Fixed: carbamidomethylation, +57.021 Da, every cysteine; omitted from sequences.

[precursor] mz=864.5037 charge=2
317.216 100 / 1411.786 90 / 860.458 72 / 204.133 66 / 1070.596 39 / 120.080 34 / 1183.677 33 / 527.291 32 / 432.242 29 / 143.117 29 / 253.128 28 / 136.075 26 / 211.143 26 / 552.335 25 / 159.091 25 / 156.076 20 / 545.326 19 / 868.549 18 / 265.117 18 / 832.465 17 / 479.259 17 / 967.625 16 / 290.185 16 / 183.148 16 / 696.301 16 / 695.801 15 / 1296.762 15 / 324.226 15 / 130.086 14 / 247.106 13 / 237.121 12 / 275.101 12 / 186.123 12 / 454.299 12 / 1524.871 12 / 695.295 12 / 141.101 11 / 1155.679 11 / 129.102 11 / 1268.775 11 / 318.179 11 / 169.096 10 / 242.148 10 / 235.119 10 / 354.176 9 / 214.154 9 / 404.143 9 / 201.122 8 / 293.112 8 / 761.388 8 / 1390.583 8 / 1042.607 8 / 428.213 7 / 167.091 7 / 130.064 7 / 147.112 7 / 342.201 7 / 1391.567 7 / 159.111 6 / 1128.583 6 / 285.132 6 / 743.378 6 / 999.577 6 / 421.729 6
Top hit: no reliable match

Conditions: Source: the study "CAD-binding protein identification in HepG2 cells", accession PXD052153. The sample analysed here came from Homo sapiens. Conditions of this sample: strain: HepG2; material: cell lysate; genotype: stable expression of FLAG-tagged CAD; treatment: pull-down with bait FLAG-CAD; extract: anti-FLAG M2 affinity purification, on-bead tryptic digest. Proteolytic enzyme: trypsin. The fragmentation method was HCD, and the measurements were made on Q Exactive.